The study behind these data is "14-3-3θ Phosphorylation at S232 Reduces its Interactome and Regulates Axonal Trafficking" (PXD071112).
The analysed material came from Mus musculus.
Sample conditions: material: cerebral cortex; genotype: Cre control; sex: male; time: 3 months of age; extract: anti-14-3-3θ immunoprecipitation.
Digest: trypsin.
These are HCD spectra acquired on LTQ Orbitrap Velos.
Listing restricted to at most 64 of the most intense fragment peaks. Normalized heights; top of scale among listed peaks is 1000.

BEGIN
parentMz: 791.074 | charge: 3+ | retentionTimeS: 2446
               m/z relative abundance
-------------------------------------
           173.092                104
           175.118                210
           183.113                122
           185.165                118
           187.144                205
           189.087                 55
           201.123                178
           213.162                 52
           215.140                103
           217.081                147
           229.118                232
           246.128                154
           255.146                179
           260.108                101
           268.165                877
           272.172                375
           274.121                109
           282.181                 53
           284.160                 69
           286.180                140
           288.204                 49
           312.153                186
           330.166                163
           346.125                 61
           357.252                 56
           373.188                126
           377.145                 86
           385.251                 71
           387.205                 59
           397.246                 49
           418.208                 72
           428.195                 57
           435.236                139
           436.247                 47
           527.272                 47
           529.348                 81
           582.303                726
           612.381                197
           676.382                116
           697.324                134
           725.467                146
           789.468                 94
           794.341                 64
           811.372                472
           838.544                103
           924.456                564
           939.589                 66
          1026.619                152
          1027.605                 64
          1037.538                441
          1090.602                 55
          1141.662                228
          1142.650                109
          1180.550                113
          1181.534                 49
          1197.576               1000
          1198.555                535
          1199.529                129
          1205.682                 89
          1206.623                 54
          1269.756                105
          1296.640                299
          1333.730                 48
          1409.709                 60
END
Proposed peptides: {"LDTLSEESYKDSTLIM(+15.99)QLLR": "highly likely"}
Modifications: oxidation on M16
Matched intensity: 18%
Neutral mass: 2370.200 Da
Residues whose order the peaks leave open: L1-D2, L4-Y9, K10-L14, Q17-L18
Interpreted peaks:
229.118 b2
1141.662 y10-CH4SO
175.118 y1
612.381 y5-CH4SO
312.153 b3-H2O
201.123 a2
330.166 b3
725.467 y6-CH4SO
676.382 y5
1269.756 y11-CH4SO
789.468 y6
529.348 y4
288.204 y2
1333.730 y11